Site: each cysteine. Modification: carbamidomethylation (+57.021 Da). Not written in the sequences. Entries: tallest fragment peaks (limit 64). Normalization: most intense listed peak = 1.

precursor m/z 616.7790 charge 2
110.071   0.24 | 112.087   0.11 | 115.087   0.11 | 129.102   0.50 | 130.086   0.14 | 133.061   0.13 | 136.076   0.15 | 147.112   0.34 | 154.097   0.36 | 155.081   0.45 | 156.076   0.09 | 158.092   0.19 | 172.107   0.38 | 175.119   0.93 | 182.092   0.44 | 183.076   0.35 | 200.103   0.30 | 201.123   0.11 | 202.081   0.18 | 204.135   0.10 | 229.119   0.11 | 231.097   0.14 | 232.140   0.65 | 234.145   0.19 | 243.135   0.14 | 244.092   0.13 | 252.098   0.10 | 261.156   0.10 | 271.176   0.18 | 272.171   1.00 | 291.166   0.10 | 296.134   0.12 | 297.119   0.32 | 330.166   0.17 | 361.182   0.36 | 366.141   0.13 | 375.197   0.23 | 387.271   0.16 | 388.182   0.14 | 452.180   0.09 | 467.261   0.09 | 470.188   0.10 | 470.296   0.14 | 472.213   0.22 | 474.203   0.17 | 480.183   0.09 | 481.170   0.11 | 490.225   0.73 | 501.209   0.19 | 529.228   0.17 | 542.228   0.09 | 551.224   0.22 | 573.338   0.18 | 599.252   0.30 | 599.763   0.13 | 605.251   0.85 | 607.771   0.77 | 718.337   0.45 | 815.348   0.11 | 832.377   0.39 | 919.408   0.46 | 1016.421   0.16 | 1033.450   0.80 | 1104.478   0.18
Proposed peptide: QANSNLDEEGR
Chance of being right: 99%
Next best: n/a
Modified residues: none; Calculated mass: 1231.5429 Da; Intensity explained: 56%; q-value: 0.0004; Neutral mass: 1231.543 Da
Ion assignments:
ion	m/z
Imm-R-NH3	112.087
y1-NH3	158.092
a2	172.107
y1	175.119
b2-H2O	182.092
b2-NH3	183.076
b2	200.103
internal-LD-CO	201.123
internal-NS	202.081
internal-LD	229.119
y2	232.140
b3-H2O	296.134
b3-NH3	297.119
y3	361.182
y4-H2O	472.213
y4	490.225
y5	605.251
precursor-H2O++	607.771
y6	718.337
y7-NH3	815.348
y7	832.377
y8	919.408
y9-NH3	1016.421
y9	1033.450
y10	1104.478

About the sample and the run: The sample was digested using trypsin. Tandem mass spectra were obtained on Q Exactive by means of HCD fragmentation.